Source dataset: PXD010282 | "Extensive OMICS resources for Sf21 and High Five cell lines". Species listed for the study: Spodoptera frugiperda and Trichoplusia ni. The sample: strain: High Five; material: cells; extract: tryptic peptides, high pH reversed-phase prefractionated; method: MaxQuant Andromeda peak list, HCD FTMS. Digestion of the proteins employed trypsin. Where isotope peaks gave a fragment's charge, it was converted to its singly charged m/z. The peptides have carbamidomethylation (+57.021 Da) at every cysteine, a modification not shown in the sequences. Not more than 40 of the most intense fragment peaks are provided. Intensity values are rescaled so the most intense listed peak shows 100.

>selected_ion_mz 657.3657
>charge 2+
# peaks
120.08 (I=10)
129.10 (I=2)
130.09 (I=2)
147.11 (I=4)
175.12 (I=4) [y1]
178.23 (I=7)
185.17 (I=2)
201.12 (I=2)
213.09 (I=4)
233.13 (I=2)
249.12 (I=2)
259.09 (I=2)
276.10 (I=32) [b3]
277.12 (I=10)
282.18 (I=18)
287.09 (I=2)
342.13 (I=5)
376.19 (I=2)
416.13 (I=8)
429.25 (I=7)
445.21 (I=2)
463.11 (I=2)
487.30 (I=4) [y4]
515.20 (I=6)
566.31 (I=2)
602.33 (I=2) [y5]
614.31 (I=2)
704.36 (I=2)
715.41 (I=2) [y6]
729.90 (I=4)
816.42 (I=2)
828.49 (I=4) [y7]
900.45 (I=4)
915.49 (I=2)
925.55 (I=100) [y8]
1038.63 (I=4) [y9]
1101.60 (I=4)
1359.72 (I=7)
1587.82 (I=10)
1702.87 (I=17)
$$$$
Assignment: GAM(ox)IPLLDLAQR [99%]
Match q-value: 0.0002
Precursor neutral mass: 1312.717 Da